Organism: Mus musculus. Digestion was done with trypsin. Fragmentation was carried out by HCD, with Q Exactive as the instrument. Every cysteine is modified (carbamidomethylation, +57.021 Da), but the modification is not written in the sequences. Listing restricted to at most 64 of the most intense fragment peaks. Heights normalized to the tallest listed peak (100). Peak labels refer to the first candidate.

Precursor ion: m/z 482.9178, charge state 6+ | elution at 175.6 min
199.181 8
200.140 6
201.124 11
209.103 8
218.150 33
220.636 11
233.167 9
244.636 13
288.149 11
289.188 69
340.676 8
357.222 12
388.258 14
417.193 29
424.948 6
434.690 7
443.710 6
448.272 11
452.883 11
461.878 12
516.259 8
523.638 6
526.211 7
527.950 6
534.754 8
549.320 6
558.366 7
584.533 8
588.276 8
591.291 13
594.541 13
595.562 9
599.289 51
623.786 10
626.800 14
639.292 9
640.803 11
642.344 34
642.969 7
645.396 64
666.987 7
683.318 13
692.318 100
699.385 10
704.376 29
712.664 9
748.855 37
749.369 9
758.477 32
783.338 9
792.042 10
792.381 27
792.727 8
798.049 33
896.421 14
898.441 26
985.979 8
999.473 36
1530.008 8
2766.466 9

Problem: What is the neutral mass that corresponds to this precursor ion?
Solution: 2891.463 Da, where the mass equals 6 times (m/z − 1.00728).

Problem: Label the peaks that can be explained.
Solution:
218.15	y2 +AK
289.19	y3 +A
388.26	y4 +V
558.37	y6 +GL
645.40	y7 +S
758.48	y8 +I
448.27	y9^2 +H
549.32	y11^2 +MA
642.34	y13^2 +AD
288.15	b2 +MR
417.19	b3 +E
209.10	b3^2
516.26	b4 +V
588.28	b9^2
623.79	b10^2 +A
692.32	b11^2 +H
461.88	b11^3
748.86	b12^2 +L
898.44	b15^2 +LAD
599.29	b15^3
642.97	b16^3 +M
999.47	b17^2 +A
798.05	b21^3
200.14	y2-H2O
201.12	y2-NH3
683.32	b11-H2O^2

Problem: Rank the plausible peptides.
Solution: MREVCDEVRAHLLADMAHISGLVAAK
Confidence: very strong, 99%
Close rivals: none found

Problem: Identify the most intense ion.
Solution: The ion b11^2 gives the peak at m/z 692.318; it corresponds to the first 11 residues (MREVCDEVRAH), charge 2+.

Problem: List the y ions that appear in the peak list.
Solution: y2, y3, y4, y6, y7, y8, y9, y11 and y13.

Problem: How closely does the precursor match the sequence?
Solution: Theoretical m/z = 482.9167, thus error = +2.2 ppm.

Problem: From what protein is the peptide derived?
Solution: Serine hydroxymethyltransferase, mitochondrial (Shmt2, Q9CZN7), residues 237 to 262.